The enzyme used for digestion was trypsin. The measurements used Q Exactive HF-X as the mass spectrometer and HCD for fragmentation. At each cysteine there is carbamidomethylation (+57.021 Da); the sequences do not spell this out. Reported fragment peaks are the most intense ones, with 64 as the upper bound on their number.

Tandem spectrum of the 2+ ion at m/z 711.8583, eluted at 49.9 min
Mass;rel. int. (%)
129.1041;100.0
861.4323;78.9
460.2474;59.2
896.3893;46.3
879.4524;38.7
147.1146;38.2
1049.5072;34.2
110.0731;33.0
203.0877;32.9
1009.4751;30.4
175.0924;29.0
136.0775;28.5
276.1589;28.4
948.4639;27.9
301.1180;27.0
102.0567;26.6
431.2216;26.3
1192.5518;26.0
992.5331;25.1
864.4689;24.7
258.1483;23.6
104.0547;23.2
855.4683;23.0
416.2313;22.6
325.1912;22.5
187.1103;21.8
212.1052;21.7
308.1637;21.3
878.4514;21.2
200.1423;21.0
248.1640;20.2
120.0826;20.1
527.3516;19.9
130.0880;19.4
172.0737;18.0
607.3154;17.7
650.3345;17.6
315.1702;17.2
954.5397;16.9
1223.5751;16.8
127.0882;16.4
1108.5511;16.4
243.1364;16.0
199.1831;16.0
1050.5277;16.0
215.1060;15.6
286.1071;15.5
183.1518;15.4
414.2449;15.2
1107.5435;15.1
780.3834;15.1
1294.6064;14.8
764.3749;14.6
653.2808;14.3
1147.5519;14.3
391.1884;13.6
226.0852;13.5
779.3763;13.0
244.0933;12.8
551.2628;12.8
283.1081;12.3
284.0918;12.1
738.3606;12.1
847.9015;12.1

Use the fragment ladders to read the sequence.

Neutral mass 1421.702 Da (precursor m/z 711.8583, 2+).

Reading from the C-terminal end, the y series starts at water plus a proton (19.018):
y1 147.1146: +128.0968 = K
y2 276.1589: +129.0443 = E
y3 391.1884: +115.0295 = D
y5 653.2808: +262.0924 = a gap, perhaps D + F, or M + M
y7 896.3893: +243.1085 = a gap, perhaps D + K, or G + W
y8 1009.4751: +113.0858 = L/I
y9 1108.5511: +99.0760 = V
y10 1223.5751: +115.0240 = D
y11 1294.6064: +71.0313 = A
From the last y ion to the whole peptide (MH+): 128.10 = K

b ladder, read from the N-terminal end, beginning with a proton (1.007):
b2 200.1423: +199.1350 = a gap, perhaps A + K
b3 315.1702: +115.0279 = D
b4 414.2449: +99.0747 = V
b? 1147.5519: +733.3070 = residues left unassigned
Gap from the last b ion to MH+ - H2O: 257.15 = a gap, perhaps E + K, or R + T

Sequence with mass gaps: KADVL[gap 243.1085][gap 262.0924]DEK. Leu and Ile weigh the same, so both are written L.

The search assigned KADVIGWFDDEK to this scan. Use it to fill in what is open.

243.1085 Da is GW, whose residues add up to 243.101.
262.0924 Da is FD, whose residues add up to 262.095.
The whole peptide comes to 1421.683 Da, against 1421.702 measured.

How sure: 99%
Assigned peaks:
m/z 147.1146: y1+
m/z 276.1589: y2+
m/z 391.1884: y3+
m/z 653.2808: y5+
m/z 896.3893: y7+
m/z 1009.4751: y8+
m/z 1108.5511: y9+
m/z 1223.5751: y10+
m/z 1294.6064: y11+
m/z 200.1423: b2+
m/z 315.1702: b3+
m/z 414.2449: b4+
m/z 1147.5519: b10+
m/z 129.1041: y1-H2O+
m/z 130.0880: y1-NH3+
m/z 258.1483: y2-H2O+
m/z 102.0567: immonium E
m/z 120.0826: immonium F